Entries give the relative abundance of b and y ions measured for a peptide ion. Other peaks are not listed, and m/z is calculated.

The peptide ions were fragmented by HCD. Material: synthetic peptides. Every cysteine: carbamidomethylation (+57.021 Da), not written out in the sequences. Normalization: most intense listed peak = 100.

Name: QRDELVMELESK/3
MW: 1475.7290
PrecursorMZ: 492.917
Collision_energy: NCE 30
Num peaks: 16
147.113 13 y1
234.145 19 y2
265.122 5 b4++
285.167 1 b2
321.664 1 b5++
363.187 8 y3
368.681 8 y6++
400.194 1 b3
476.271 23 y4
501.240 5 b8++
529.237 52 b4
605.314 35 y5
642.321 100 b5
736.355 71 y6
741.389 37 b6
835.423 11 y7

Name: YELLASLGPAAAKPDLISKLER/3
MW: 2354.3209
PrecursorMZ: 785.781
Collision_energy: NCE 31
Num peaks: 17
175.119 16 y1
293.113 100 b2
406.197 53 b3
535.814 7 y9++
590.318 5 b5
670.898 6 y12++
754.943 37 y14++
783.454 78 y15++
839.996 26 y16++
883.512 75 y17++
919.031 96 y18++
975.573 35 y19++
1032.115 30 y20++
1070.620 62 y9
1096.636 7 y21++
1198.715 11 y10
1269.753 13 y11

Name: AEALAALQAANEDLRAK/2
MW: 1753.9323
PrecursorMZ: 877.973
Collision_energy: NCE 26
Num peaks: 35
147.113 5 y1
201.087 21 b2
218.150 10 y2
272.124 66 b3
374.251 18 y3
385.208 35 b4
456.245 54 b5
487.335 50 y4
527.282 90 b6
602.362 20 y5
614.836 15 y11++
640.366 54 b7
650.354 31 y12++
685.873 42 y13++
731.405 11 y6
742.415 25 y14++
768.425 28 b8
769.402 16 b15++
777.934 58 y15++
804.921 7 b16++
839.462 31 b9
842.455 2 y16++
845.448 46 y7
910.499 12 b10
916.485 72 y8
987.522 100 y9
1115.580 100 y10
1153.585 10 b12
1228.664 73 y11
1268.612 10 b13
1299.702 64 y12
1370.739 39 y13
1381.696 2 b14
1537.797 6 b15
1608.834 2 b16

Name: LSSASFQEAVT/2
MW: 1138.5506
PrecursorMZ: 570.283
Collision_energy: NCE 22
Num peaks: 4
120.066 32 y1
201.123 41 b2
939.442 100 y9
1020.500 16 b10

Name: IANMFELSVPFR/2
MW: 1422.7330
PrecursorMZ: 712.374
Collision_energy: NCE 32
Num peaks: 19
175.119 14 y1
185.128 26 b2
299.171 68 b3
322.187 2 y2
419.240 67 y3
430.212 7 b4
518.309 22 y4
577.280 3 b5
605.341 55 y5
706.323 5 b6
718.425 59 y6
819.407 1 b7
847.467 83 y7
906.439 1 b8
994.536 100 y8
1005.507 1 b9
1125.576 28 y9
1239.619 27 y10
1310.656 14 y11

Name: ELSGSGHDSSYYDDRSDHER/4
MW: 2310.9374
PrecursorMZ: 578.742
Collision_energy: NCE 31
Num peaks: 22
175.119 5 y1
186.087 2 y4+++
243.134 5 b2
398.171 4 y9+++
400.194 7 y6++
441.220 7 y3
457.707 27 y7++
515.221 10 y8++
556.247 2 y4
594.575 11 y14+++
596.753 18 y9++
613.582 16 y15+++
642.593 20 y16+++
661.600 40 y17+++
678.284 9 y10++
690.611 100 y18+++
721.800 6 y11++
728.306 4 y19+++
765.316 7 y12++
822.830 16 y13++
891.359 2 y14++
919.870 2 y15++

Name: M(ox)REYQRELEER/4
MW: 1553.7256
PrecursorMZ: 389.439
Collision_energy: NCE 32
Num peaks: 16
175.119 67 y1
304.162 100 y2
337.156 3 b7+++
416.220 32 y6++
433.204 55 y3
440.708 6 b6++
469.904 20 y10+++
480.249 50 y7++
505.230 21 b7++
546.288 14 y4
561.772 26 b8++
561.781 26 y8++
596.250 3 b4
626.293 6 b9++
626.302 6 y9++
675.331 14 y5

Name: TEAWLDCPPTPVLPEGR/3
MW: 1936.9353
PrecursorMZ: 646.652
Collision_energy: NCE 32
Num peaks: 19
175.119 16 y1
181.095 3 y3++
229.622 3 y4++
231.098 100 b2
232.140 16 y2
302.135 51 b3
384.224 9 y7++
434.748 2 y8++
458.236 44 y4
488.214 7 b4
531.801 12 y10++
571.320 23 y5
601.298 3 b5
670.388 12 y6
767.441 11 y7
818.911 2 y14++
868.489 4 y8
965.541 7 y9
1062.594 8 y10

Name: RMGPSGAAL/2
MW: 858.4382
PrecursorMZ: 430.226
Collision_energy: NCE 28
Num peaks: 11
132.102 59 y1
203.139 29 y2
288.149 1 b2
293.642 2 b6++
329.160 17 b7++
345.170 1 b3
364.679 5 b8++
529.255 3 b5
586.277 28 b6
657.314 93 b7
728.351 100 b8

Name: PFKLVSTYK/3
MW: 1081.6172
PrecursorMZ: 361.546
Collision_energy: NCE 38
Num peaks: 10
147.113 100 y1
245.128 42 b2
310.176 98 y2
373.223 25 b3
411.224 31 y3
486.307 21 b4
498.256 56 y4
597.324 19 y5
710.408 20 y6
838.503 4 y7

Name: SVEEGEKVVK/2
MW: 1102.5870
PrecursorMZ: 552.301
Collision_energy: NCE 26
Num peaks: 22
147.113 23 y1
187.108 65 b2
246.181 11 y2
316.150 18 b3
330.208 1 y6++
345.250 4 y3
394.729 4 y7++
429.714 1 b8++
445.193 6 b4
459.251 76 y8++
473.345 8 y4
479.248 1 b9++
502.214 1 b5
508.785 15 y9++
602.387 3 y5
631.257 4 b6
659.409 34 y6
759.352 3 b7
788.451 38 y7
858.420 13 b8
917.494 100 y8
957.489 20 b9

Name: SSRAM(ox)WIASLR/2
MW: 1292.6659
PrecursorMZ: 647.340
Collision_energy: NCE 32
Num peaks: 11
175.071 6 b2
175.119 100 y1
331.172 22 b3
375.235 7 y3
446.272 25 y4
559.356 15 y5
745.436 34 y6
919.445 13 b8
963.508 8 y8
1006.477 6 b9
1119.562 13 b10

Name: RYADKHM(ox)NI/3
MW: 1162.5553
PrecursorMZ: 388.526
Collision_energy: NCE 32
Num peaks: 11
132.102 13 y1
246.145 2 y2
320.172 24 b2
386.198 22 b6++
391.209 21 b3
459.716 23 b7++
506.236 100 b4
516.738 13 b8++
530.239 1 y4
634.331 34 b5
771.390 5 b6